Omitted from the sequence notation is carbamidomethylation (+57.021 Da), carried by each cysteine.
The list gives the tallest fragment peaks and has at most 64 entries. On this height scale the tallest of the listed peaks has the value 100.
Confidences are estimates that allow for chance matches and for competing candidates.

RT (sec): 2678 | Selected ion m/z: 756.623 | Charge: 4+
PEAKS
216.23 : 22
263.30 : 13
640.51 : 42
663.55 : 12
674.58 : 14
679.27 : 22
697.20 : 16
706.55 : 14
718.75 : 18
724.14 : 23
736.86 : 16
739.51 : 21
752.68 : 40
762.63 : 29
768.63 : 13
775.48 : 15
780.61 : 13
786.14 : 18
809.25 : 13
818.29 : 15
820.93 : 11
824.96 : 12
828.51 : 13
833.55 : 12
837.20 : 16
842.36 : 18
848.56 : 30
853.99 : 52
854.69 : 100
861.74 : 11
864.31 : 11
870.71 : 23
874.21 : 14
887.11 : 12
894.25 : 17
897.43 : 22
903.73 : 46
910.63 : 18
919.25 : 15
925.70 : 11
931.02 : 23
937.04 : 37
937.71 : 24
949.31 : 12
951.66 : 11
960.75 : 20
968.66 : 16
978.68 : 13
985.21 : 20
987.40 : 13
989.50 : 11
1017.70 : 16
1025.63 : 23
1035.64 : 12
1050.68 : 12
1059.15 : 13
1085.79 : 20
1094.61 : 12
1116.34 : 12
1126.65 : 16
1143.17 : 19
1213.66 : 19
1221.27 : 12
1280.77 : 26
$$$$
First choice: SKTFPACDGSHNKHNESTGDNVGPLILK - high
Modifications: only the fixed ones
Chemical formula: C128H203N39O44S
Bond coverage: 12 of 27
Protein: CDGSH iron-sulfur domain-containing protein 2 (CISD2, A0ABM5GJX2)
Species: Pogona vitticeps
Observed mass: 3022.463 Da
Stretches of unproven order: S1-K2, T3-F4, P5-D8, G9-S10, H11-N12, K13-E16, D20-N21, P24-K28
Peak assignments: 853.99 -> y24+++; 640.51 -> y6+; 937.04 -> y26+++; 1280.77 -> y24++; 1025.63 -> y10+; 216.23 -> b2+; 739.51 -> y7+; 1143.17 -> b21++; 1213.66 -> y12+; 968.66 -> y9+; 1126.65 -> y11+; 775.48 -> b14-H2O++ or b7-NH3+; 987.40 -> y18++; 1059.15 -> y20++; 1221.27 -> b23++; 861.74 -> y16++

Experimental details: Organism(s): Pogona vitticeps. Peptides were generated by digestion with trypsin. Measurements were performed with Orbitrap Fusion Lumos as the instrument. MS2 resolution: low (0.5 m/z tolerance).